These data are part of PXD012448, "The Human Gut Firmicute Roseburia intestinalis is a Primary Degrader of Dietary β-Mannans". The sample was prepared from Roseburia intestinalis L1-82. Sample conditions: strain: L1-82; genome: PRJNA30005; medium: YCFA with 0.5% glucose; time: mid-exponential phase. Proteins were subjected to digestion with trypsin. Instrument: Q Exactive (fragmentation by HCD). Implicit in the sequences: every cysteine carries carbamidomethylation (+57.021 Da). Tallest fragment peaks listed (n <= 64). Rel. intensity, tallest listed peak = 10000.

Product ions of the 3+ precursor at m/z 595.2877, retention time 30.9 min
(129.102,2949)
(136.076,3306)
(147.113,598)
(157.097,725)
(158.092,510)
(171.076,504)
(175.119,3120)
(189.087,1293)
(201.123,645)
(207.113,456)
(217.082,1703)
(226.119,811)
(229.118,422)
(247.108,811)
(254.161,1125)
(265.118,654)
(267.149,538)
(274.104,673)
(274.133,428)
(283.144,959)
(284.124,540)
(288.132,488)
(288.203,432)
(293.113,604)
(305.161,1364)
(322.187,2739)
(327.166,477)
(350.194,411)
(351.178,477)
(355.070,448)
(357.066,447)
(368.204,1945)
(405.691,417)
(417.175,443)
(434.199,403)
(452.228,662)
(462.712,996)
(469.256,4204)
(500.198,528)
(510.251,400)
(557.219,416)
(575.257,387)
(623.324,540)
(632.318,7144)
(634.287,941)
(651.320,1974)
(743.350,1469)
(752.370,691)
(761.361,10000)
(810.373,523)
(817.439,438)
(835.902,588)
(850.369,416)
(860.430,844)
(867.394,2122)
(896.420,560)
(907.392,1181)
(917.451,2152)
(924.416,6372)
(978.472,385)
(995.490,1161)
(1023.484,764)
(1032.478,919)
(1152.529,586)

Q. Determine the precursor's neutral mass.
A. A neutral mass of 1782.841 Da follows from (m/z − 1.00728) × 3.

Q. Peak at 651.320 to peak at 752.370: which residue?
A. The gap comes to 101.050. The residue that fits is threonine (T), residue mass 101.048.

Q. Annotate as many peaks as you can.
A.
129.102  int. GV-CO
136.076  imm. Y
157.097  int. GV
158.092  y1-NH3+
175.119  y1+
189.087  int. TD-CO
201.123  int. VE-CO
217.082  int. TD
229.118  int. VE
254.161  int. PR
265.118  int. EY-CO
274.104  int. TDG
284.124  int. PGE
293.113  int. EY
305.161  y2-NH3+
322.187  y2+
350.194  b3-H2O+
351.178  b3-NH3+
368.204  b3+
434.199  b8++
452.228  y3-NH3+
462.712  b9++
469.256  y3+
500.198  int. PGETD
557.219  int. PGETDG
623.324  a6+
632.318  y4+
651.320  b6+
743.350  y5-H2O+
752.370  b7+
761.361  y5+
850.369  b8-NH3+
860.430  y6+
867.394  b8+
896.420  a9+
907.392  b9-NH3+
917.451  y7+
924.416  b9+
995.490  a10+
1023.484  b10+
1032.478  y8+
1152.529  b11+

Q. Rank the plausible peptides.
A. NPRPGETDGVEYFFR
Conf.: high

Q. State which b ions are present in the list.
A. b3, b6, b7, b8, b9, b10 and b11.